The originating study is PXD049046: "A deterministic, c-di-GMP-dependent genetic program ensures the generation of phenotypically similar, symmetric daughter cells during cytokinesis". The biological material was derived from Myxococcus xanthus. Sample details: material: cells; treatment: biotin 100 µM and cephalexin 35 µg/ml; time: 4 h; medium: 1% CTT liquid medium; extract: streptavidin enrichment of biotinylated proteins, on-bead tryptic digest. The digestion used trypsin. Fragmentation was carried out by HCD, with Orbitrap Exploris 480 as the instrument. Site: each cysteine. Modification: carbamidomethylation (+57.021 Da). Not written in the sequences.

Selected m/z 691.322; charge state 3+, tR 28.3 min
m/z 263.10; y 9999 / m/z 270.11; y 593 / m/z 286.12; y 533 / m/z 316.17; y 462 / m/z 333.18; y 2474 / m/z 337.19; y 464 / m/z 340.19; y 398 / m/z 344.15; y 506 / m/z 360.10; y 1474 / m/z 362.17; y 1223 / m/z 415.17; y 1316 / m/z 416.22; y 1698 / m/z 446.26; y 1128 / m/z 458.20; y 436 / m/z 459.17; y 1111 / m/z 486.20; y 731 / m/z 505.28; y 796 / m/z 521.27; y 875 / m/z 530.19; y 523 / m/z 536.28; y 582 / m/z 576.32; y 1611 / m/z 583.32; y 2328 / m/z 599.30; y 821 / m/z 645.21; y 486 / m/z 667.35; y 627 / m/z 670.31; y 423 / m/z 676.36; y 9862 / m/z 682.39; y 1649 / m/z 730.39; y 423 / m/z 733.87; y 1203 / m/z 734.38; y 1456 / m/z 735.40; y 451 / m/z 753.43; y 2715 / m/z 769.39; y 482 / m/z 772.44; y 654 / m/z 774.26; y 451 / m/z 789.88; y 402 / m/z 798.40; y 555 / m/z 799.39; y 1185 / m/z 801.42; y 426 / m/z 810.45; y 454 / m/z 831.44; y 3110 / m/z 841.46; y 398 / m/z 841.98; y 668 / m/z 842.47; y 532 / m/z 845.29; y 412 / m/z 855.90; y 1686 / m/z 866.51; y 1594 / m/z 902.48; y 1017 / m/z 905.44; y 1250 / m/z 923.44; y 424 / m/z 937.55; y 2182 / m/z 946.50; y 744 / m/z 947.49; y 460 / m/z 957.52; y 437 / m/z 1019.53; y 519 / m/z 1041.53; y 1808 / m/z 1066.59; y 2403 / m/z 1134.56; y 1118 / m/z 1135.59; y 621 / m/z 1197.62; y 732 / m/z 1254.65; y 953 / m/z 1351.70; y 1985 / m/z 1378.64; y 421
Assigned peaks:
333.18	y3 +N[Deamidated]AK
446.26	y4 +I
583.32	y5 +H
682.39	y6 +V
753.43	y7 +A
866.51	y8 +L
937.55	y9 +A
1066.59	y10 +E
1197.62	y11 +M
1254.65	y12 +G
1351.70	y13 +P
676.36	y13++
733.87	y14++ +D
798.40	y15++ +E
855.90	y16++ +D
905.44	y17++ +V
263.10	b2 +DF
362.17	b3 +V
667.35	y13-H2O++
789.88	y15-NH3++
270.11	internal DPG
286.12	internal PGM
360.10	internal DED
415.17	internal PGME
459.17	internal VDED
486.20	internal PGMEA
734.38	y14++ isotope
Proposed sequence: DFVDEDPGMEALAVHIN[Deamidated]AK
Confidence: high
Modifications: deamidation on N17 | Calculated monoisotopic mass: 2070.9568 Da | Share of listed intensity explained: 66% | Bonds covered: 15 of 18 | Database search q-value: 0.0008 | From protein: exoribonuclease II (MXAN_0024, Q1DGB6) | Location: 508-526 | Protein's organism: Myxococcus xanthus | Residues the ladder does not order: D1-F2, N17-K19